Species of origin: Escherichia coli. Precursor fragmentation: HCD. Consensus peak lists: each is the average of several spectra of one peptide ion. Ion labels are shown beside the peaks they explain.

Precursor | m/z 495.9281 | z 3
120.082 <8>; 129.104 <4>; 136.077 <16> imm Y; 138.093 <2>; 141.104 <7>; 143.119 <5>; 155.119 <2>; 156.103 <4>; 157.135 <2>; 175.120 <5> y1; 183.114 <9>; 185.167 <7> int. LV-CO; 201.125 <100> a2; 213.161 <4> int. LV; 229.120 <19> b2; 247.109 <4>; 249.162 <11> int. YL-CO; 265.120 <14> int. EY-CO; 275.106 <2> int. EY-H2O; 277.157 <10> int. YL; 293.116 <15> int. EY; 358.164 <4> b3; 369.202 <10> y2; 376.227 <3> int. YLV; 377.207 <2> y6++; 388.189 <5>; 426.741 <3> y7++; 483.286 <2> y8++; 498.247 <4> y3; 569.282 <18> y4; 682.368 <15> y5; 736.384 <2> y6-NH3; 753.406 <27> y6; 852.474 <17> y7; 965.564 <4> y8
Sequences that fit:
#1 DLEYLVALAEH(cam)R: near certain
Explained intensity: 86%; Bonds covered: 10 of 11; Protein match: DNA-binding transcriptional dual regulator OxyR (oxyR, P0ACQ4); Protein positions: 5-16; Order not fixed by the main ion series: D1-L2